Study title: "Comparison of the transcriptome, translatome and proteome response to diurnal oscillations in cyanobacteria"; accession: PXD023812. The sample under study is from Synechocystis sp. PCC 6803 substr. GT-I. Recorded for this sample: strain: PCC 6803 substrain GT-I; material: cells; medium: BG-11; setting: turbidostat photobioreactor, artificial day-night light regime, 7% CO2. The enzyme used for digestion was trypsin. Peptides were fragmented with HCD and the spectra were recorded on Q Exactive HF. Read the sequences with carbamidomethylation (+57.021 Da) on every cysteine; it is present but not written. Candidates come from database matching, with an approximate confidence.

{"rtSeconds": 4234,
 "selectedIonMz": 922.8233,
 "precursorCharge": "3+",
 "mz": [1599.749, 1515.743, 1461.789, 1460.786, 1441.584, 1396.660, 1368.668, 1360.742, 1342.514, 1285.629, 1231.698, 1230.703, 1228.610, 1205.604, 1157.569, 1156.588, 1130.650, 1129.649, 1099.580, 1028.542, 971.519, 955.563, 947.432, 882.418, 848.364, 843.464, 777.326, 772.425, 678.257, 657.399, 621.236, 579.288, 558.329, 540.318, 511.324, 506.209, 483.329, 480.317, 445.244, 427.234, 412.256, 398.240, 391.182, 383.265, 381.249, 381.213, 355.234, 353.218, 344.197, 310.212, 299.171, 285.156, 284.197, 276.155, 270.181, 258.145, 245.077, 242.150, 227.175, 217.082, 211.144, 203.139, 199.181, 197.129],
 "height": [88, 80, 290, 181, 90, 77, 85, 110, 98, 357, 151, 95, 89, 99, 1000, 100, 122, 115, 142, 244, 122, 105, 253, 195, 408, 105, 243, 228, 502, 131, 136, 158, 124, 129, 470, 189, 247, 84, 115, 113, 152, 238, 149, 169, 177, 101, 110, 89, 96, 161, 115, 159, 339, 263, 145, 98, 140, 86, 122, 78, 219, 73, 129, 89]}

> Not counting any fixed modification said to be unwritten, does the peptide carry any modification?
Yes. Present: deamidation on N23 and deamidation on N25.

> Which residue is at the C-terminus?
Lysine, K.

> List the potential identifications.
ILQGVPVFTIVDAQGAPLVAVGN(deam)DN(deam)EK (0.99)

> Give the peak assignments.
y2+ = 276.155, y3+ = 391.182, y4+ = 506.209, y5+ = 621.236, y6+ = 678.257, y7+ = 777.326, y8+ = 848.364, y9+ = 947.432, y11+ = 1157.569, y11++ = 579.288, y12+ = 1228.610, y13+ = 1285.629, y16+ = 1599.749, b2+ = 227.175, b3+ = 355.234, b4+ = 412.256, b5+ = 511.324, b9+ = 955.563, y2-H2O+ = 258.145, y14-NH3+ = 1396.660, a2+ = 199.181, a5+ = 483.329, int VP = 197.129, int PL = 211.144, int N(deam)E-CO = 217.082, int LQ = 242.150, int N(deam)E = 245.077, int VAV = 270.181, int LVA = 284.197, int QGV = 285.156, int LQG = 299.171, int PLV = 310.212, int PVF = 344.197, int GVPV = 353.218, int APLV = 381.249, int LVAV = 383.265, int LQGV = 398.240, int PVFT = 445.244, int PLVAV = 480.317, int PVFTI = 558.329, int PVFTIV = 657.399

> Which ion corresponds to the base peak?
The peak at m/z 1157.569 is assigned to y11+, which represents the last 11 residues (PLVAVGNDNEK), charge 1+.

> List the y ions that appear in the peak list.
y2, y3, y4, y5, y6, y7, y8, y9, y11, y12, y13 and y16.